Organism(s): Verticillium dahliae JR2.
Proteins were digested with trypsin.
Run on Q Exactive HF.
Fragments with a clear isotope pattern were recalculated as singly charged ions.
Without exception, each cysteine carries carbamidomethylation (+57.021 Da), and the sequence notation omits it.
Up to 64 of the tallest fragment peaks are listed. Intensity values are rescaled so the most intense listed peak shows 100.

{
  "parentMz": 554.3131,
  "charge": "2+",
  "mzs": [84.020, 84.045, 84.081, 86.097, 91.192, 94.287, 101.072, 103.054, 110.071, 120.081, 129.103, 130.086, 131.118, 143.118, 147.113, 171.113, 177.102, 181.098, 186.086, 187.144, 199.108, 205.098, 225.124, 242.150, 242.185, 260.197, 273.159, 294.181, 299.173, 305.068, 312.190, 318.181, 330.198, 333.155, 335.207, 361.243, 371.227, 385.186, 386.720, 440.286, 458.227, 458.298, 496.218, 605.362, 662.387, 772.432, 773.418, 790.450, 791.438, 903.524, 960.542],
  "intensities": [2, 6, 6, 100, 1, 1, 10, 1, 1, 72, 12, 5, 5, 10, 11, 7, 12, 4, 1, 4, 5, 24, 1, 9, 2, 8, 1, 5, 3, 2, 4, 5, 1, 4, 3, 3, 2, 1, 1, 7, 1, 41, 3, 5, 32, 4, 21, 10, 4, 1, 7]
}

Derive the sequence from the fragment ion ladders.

Neutral precursor mass: 1106.612 Da, from m/z 554.3131 at charge 2+.

From a start of water plus a proton (19.018), the y ions read from the C-terminal end:
y1 147.113: +128.095 = K
y2 260.197: +113.084 = L/I
y3 361.243: +101.046 = T
y4 458.298: +97.055 = P
y5 605.362: +147.064 = F
y6 662.387: +57.025 = G
y7 790.450: +128.063 = Q
y8 903.524: +113.074 = L/I
y9 960.542: +57.018 = G
Subtracting the last y ion from MH+: 147.08 = F

b-ion series, N-terminus onward, starting at 1.007 (a proton):
b2 205.098: +204.091 = a gap (could be F + G, in either order)
b3 318.181: +113.083 = L/I

Sequence matched: FGIQGFPTLK (theoretical mass 1106.612 Da). The mass differences alone cannot distinguish L from I.

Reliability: 99%
Identified fragments: 147.113 [y1], 260.197 [y2], 361.243 [y3], 458.298 [y4], 605.362 [y5], 662.387 [y6], 790.450 [y7], 903.524 [y8], 960.542 [y9], 205.098 [b2], 318.181 [b3], 129.103 [y1-H2O], 130.086 [y1-NH3], 242.185 [y2-H2O], 440.286 [y4-H2O], 294.181 [y5-H2O++], 772.432 [y7-H2O], 773.418 [y7-NH3], 386.720 [y7-H2O++], 177.102 [a2], 143.118 [internal GI-CO], 171.113 [internal GI], 181.098 [internal PT-H2O], 186.086 [internal QG], 199.108 [internal PT], 242.150 [internal IQ], 299.173 [internal GIQ], 312.190 [internal PTL], 333.155 [internal QGF], 84.045 [imm Q-NH3], 84.081 [imm K-NH3], 86.097 [imm L/I], 101.072 [imm Q], 120.081 [imm F]